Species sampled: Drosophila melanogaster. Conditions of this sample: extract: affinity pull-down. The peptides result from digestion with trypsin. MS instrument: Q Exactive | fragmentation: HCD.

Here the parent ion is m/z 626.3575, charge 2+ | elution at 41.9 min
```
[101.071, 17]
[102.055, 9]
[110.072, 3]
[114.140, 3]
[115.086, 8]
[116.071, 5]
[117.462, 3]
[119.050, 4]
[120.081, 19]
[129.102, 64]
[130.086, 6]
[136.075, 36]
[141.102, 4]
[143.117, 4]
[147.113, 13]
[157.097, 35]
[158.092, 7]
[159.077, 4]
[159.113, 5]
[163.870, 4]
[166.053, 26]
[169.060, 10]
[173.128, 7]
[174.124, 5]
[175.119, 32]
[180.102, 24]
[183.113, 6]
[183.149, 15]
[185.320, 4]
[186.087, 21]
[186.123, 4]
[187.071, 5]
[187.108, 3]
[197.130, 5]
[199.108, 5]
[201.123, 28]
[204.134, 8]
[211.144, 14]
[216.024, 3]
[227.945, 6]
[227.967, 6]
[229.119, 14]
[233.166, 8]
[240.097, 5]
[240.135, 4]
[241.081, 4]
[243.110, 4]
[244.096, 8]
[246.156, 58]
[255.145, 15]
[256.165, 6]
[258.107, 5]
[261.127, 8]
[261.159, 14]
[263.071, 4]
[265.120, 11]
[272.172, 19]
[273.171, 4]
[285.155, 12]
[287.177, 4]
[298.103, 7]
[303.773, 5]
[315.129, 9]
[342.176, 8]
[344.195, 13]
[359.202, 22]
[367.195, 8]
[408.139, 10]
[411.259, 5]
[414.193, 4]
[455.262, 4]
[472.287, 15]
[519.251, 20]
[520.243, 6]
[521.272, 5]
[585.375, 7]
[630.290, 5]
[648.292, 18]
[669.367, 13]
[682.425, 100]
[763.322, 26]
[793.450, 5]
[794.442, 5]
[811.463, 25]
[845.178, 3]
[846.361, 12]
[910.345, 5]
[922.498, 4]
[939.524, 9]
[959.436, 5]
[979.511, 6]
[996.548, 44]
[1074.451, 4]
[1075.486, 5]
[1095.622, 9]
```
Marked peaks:
175.12 y1
272.17 y2
359.20 y3
472.29 y4
585.38 y5
682.43 y6
811.46 y7
939.52 y8
996.55 y9
1095.62 y10
157.10 b2
256.17 b3
158.09 y1-NH3
255.15 y2-NH3
342.18 y3-NH3
455.26 y4-NH3
793.45 y7-H2O
794.44 y7-NH3
922.50 y8-NH3
979.51 y9-NH3
129.10 a2
285.16 int. VGQ
315.13 int. GQE
411.26 int. PILS
101.07 immonium Q
102.06 immonium E
Suggested sequence: GVVGQEPILSPR
ID confidence: firm, 99%
Formula: C55H94N16O17
Theoretical neutral mass: 1250.6983 Da
Precursor mass error: +1.7 ppm
Matched intensity: 43%
Backbone bonds with an ion: 10 of 11
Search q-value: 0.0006
Protein: Polymerase (DNA-directed), delta interacting protein 2, isoform B (POLDIP2, Q8IPQ6)
Protein's organism: Drosophila melanogaster
Observed mass: 1250.700 Da